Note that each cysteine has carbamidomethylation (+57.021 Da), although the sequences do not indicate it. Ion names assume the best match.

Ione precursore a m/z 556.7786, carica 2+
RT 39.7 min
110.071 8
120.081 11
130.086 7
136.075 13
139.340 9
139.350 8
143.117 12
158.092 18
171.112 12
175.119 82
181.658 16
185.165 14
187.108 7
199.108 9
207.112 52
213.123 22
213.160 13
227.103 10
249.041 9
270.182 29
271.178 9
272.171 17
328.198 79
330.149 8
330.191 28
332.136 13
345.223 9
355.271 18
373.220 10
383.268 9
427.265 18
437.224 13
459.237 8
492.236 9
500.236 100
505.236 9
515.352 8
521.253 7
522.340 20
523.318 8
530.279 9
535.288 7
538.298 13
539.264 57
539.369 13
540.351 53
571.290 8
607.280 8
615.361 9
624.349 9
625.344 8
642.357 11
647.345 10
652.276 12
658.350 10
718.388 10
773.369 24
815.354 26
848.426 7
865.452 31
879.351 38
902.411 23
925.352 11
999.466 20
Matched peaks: 175.12: y1 +R, 530.28: y4 +AHF, 773.37: y6 +DQ, 902.41: y7 +E, 999.47: y8 +P, 500.24: y8^2+, 158.09: y1-NH3, 110.07: Imm-H, 120.08: Imm-F
Top hit: LPEDQAHFR
Match confidence: 99%
Mods: none; Matched intensity: 25%; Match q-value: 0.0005; Protein match: Dihydrofolate reductase (folA, P9WNX1); Species: Mycobacterium tuberculosis; Measured neutral mass: 1111.543 Da

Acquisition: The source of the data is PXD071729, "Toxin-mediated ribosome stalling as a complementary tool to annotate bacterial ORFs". Organism(s): Mycobacterium tuberculosis H37Rv. Proteolysis was carried out with trypsin. For these measurements the instrument was Orbitrap Eclipse.